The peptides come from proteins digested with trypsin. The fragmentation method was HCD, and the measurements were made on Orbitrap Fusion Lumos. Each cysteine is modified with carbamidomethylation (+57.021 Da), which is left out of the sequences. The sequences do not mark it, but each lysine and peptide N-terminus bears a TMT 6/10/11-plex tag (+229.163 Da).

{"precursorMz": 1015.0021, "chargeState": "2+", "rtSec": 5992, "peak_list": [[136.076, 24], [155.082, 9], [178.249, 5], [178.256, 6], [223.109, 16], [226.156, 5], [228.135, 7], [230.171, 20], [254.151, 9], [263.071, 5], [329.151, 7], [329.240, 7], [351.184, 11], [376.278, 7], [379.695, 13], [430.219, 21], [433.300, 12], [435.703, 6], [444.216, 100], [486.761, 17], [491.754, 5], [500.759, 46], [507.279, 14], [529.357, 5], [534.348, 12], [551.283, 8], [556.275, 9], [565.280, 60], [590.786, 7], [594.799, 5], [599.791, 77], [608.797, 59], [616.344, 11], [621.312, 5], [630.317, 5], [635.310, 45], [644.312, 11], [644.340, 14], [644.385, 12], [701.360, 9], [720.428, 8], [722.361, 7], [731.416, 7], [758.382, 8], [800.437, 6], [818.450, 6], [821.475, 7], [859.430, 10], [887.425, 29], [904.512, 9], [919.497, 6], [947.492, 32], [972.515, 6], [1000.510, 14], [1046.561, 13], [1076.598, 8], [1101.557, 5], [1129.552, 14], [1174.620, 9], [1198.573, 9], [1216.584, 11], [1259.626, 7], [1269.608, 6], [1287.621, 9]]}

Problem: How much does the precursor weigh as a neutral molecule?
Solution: Multiplying (m/z − 1.00728) by 2 gives a neutral mass of 2027.990 Da.

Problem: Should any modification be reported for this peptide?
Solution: No.

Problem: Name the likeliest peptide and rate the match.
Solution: YNHGGELESAVGVASYF - 0.99

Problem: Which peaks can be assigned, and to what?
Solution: Imm-Y = 136.08 | AVG internal = 228.14 | intact tag = 230.17 | y2 = 329.15 | b2 = 507.28 | b8-H2O^2+ = 556.28 | b8^2+ = 565.28 | b9-H2O^2+ = 599.79 | b9^2+ = 608.80 | a3 = 616.34 | b10-H2O^2+ = 635.31 | b10^2+ = 644.31 | b3 = 644.34 | b4 = 701.36 | b12^2+ = 722.36 | b5 = 758.38 | a6 = 859.43 | b6 = 887.43 | a7 = 972.52 | b7 = 1000.51 | a8 = 1101.56 | b8 = 1129.55 | b9-H2O = 1198.57 | b9 = 1216.58 | a10 = 1259.63 | b10-H2O = 1269.61 | b10 = 1287.62

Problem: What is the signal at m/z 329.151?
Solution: The m/z 329.151 peak is y2, meaning the last 2 residues (YF), charge 1+.

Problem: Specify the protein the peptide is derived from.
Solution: Carboxyl-terminal protease (Dhaf_4739, B8FYY2), residues 240 to 256.

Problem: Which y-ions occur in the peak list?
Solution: y2.

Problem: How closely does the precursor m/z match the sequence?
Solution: Computed m/z 1014.9969, giving +5.2 ppm error.